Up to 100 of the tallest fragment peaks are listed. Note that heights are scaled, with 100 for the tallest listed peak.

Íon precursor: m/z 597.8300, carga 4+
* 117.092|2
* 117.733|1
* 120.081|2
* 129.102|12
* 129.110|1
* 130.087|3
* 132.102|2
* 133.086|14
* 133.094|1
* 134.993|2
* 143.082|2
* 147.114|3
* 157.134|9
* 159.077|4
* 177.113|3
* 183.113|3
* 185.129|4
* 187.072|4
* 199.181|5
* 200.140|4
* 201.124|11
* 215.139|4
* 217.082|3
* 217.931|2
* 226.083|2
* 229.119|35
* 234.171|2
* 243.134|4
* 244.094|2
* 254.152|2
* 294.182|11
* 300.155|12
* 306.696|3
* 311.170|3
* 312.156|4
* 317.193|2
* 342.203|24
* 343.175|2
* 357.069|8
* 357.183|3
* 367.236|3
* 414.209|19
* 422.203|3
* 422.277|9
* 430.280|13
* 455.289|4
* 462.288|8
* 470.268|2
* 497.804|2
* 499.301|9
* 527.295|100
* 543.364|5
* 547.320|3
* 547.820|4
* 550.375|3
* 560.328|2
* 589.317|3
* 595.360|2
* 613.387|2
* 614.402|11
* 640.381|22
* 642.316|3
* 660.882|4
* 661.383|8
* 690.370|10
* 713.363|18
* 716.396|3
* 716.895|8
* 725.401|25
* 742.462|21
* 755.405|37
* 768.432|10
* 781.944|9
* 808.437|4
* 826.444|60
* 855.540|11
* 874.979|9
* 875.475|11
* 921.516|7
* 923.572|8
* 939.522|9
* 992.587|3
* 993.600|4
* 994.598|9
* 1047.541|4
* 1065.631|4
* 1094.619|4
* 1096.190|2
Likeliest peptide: ARDAILDALENLTAEELKKFK
Assignment confidence: 90%
Modifications: none; Bond coverage: 14 of 20; From protein: Apoptosis-associated speck-like protein containing a CARD (PYCARD, Q9ULZ3); Organism: Homo sapiens; Observed mass: 2387.291 Da; Order not fixed by the main ion series: A1-D3, N11-L12, A14-L17
Identified fragments:
- 120.081: immonium F
- 129.102: y1-H2O
- 130.087: y1-NH3
- 147.114: y1
- 157.134: int AI-CO
- 159.077: int DA-CO
- 185.129: int AI
- 187.072: int DA
- 201.124: int LD-CO
- 215.139: int LT
- 226.083: int EN-H2O
- 229.119: int LD
- 243.134: int LE
- 244.094: int EN
- 294.182: y2
- 300.155: int DAI
- 342.203: int ILD
- 343.175: b3
- 414.209: b4
- 422.277: y3
- 470.268: b9(2+)
- 499.301: a5
- 527.295: b5
- 547.320: y9(2+)
- 547.820: y9(2+) M+1
- 550.375: y4
- 640.381: b6
- 660.882: y11(2+)
- 690.370: b13-NH3(2+)
- 716.396: y12-H2O(2+)
- 716.895: y12-NH3(2+)
- 725.401: y12(2+)
- 755.405: b7
- 781.944: y13(2+)
- 808.437: b8-H2O
- 826.444: b8
- 874.979: y15(2+)
- 875.475: y15(2+) M+1
- 921.516: b9-H2O
- 939.522: b9
- 992.587: y8

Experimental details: Origin (species): Homo sapiens. Proteins were digested with trypsin. Peptide fragmentation: HCD.